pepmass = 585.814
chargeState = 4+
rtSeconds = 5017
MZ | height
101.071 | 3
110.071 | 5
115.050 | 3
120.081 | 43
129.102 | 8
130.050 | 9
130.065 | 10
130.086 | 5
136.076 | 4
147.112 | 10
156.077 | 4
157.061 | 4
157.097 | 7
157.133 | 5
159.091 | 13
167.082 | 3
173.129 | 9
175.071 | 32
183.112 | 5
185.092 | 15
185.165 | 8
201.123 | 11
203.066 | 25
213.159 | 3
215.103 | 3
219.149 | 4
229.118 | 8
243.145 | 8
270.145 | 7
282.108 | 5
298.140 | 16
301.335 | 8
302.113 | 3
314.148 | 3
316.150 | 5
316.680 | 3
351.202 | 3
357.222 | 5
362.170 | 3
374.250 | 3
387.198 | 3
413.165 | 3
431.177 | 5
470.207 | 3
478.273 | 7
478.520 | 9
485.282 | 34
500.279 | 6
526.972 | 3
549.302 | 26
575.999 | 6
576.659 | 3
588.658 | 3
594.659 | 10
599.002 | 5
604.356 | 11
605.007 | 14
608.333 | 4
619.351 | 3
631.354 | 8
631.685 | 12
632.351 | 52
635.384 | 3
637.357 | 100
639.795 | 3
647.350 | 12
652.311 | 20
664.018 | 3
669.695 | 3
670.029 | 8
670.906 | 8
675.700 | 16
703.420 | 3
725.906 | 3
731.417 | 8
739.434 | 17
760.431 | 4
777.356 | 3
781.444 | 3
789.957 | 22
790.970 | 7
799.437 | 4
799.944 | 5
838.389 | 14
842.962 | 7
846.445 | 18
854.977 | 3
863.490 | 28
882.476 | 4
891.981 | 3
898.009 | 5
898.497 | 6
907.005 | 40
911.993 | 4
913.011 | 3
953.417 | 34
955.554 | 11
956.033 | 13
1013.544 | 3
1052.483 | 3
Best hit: DSLDPSFTHALRLVNREIEK (near certain)
Mods: none; Intensity explained: 49%; Bonds covered: 10 of 19; Protein's organism: Mus musculus; Stretches of unproven order: D1-S2, L11-E19
Peak assignments:
110.071: Imm-H
120.081: Imm-F
129.102: y1-H2O+
130.086: y1-NH3+
147.112: y1+
157.097: internal-PS-CO
167.082: internal-PS-H2O
173.129: internal-SL-CO
175.071: a2+
183.112: internal-SL-H2O
185.092: internal-PS
185.165: internal-LV-CO
201.123: internal-SL
203.066: b2+
213.159: internal-LV
229.118: internal-LD
298.140: b3-H2O+
316.150: b3+
413.165: b4-H2O+
431.177: b4+
526.972: y13+++
575.999: y14+++
605.007: y15+++
635.384: y10++
637.357: y16+++
670.906: y11++
675.700: y17+++
739.434: y12++
781.444: y13-NH3++
789.957: y13++
854.977: y14-NH3++
863.490: y14++
898.009: y15-H2O++
898.497: y15-NH3++
907.005: y15++
Likely also present: RTELFIAAEGIHTGQFVYCGK, charge 4, m/z 585.80; its peaks: b3+ 387.198, y4+ 470.207, b4+ 500.279, b5+ 647.350, b6+ 760.431

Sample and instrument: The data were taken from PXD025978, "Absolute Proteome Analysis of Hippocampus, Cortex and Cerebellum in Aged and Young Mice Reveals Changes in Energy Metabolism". Sample source (organism): Mus musculus. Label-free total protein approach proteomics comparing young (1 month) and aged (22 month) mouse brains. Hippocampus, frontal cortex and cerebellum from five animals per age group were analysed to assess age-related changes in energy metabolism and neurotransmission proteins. Sample details: strain: C57BL/10J; extract: SDS lysate, MED FASP LysC and trypsin digest. The peptides come from proteins digested with trypsin. Mass spectrometer Q Exactive HF, fragmentation HCD.